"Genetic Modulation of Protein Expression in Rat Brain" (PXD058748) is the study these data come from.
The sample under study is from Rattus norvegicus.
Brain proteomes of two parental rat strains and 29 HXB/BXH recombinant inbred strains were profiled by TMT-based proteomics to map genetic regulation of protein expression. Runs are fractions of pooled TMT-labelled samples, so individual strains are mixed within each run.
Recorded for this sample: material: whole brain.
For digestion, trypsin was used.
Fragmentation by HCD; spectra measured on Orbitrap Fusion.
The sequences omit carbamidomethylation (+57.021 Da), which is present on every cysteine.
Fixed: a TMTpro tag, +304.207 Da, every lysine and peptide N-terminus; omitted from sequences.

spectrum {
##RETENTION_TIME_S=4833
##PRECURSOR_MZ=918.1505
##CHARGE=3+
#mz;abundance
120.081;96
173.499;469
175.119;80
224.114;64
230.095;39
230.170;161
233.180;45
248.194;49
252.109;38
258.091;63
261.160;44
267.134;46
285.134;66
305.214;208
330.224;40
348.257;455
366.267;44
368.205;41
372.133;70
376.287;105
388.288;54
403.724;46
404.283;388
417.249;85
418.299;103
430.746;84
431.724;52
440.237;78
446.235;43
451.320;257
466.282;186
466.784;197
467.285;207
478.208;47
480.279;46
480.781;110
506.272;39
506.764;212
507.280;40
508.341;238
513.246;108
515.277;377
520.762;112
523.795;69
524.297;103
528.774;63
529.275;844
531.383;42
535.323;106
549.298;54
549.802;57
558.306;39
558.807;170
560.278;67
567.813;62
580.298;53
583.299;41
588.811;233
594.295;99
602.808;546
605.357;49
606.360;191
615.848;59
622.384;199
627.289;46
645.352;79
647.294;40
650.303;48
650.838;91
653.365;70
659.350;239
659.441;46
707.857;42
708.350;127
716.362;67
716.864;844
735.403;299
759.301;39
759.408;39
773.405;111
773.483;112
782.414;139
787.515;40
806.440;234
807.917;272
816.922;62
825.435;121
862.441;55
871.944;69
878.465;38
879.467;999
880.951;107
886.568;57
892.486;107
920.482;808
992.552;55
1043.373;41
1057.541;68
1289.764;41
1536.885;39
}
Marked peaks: immonium F (120.081), int NH-CO (224.114), int PC-CO (230.095), int NH (252.109), int PC (258.091), int FI (261.160), int HF (285.134), tag ion (305.214), int PCN (372.133), a1+ (376.287), b1+ (404.283), y5-NH3++ (431.724), y5++ (440.237), y1+ (451.320), y2+ (508.341), int HFID (513.246), b7-NH3++ (520.762), b7++ (529.275), b2+ (535.323), b8-NH3++ (594.295), b8++ (602.808), y3-NH3+ (605.357), b3+ (606.360), y3+ (622.384), b9-NH3++ (650.838), b9++ (659.350), b10-H2O++ (707.857), b10-NH3++ (708.350), y16+++ (716.362), b10++ (716.864), b4+ (735.403), b11++ (773.405), y4+ (782.414), b5+ (806.440), b12-H2O++ (807.917), b12++ (816.922), y5-NH3+ (862.441), b13-H2O++ (871.944), y5+ (879.467), b13++ (880.951), a6+ (892.486), b6+ (920.482), y6+ (992.552), b7+ (1057.541)
Proposed peptide: VMAEANHFIDLSQIPCNGK
Confidence in the match: 99%
PTMs: only the fixed ones | Molecular formula: C108[13C]14H196N28[15N]4O35S2 | Calculated mass: 2751.4333 Da | Mass error: -1.3 ppm | Explained intensity: 62% | Cleavages seen: 18 of 18 | Source protein: UDP-N-acetylglucosamine--peptide N-acetylglucosaminyltransferase 110 kDa subunit (Ogt, P56558) | Position in protein: 595-613 | Organism: Rattus norvegicus | Measured neutral mass: 2751.430 Da | Residues the ladder does not order: none